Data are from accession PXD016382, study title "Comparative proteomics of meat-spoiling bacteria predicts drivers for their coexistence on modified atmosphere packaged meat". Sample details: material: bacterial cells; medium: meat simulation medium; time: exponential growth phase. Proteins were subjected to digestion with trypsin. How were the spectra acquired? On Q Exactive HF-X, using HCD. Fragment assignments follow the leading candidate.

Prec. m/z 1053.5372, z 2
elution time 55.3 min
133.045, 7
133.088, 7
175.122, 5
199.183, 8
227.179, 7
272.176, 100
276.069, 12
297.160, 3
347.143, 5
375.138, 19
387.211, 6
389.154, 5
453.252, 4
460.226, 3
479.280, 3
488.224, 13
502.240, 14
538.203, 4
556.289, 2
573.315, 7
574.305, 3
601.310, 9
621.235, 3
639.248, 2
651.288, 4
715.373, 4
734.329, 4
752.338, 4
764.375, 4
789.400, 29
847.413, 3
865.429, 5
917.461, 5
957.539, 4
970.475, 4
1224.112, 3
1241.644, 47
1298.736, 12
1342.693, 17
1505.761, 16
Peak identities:
y1 +R 175.122
y2 +P 272.176
y7 789.400
y8 +Q 917.461
y11 +PNL 1241.644
y12 +T 1342.693
y13 +Y 1505.761
b2 +LI 227.179
b3 +C[Carbamidomethyl] 387.211
b4 +D 502.240
b5 +V 601.310
b6 +Y 764.375
b7 +T 865.429
b7-H2O 847.413
a2 199.183
a5 573.315
internal-C[Carbamidomethyl]D 276.069
internal-C[Carbamidomethyl]DV 375.138
internal-IC[Carbamidomethyl]D 389.154
internal-PNLQ 453.252
internal-IC[Carbamidomethyl]DV 488.224
internal-C[Carbamidomethyl]DVY 538.203
imm(C(cam)) 133.045
Leading candidate: LIC[Carbamidomethyl]DVYTPNLQPFTGDPR
Chance of being right: 99%
Also possible: none
PTMs: carbamidomethylation on C3 | Formula: C94H144N24O29S | Theoretical neutral mass: 2105.0252 Da | Share of listed intensity explained: 83% | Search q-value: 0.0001 | From protein: Glutamine synthetase (glnA, A0A1D2LWE1) | Taxon: Brochothrix thermosphacta | Neutral mass: 2105.060 Da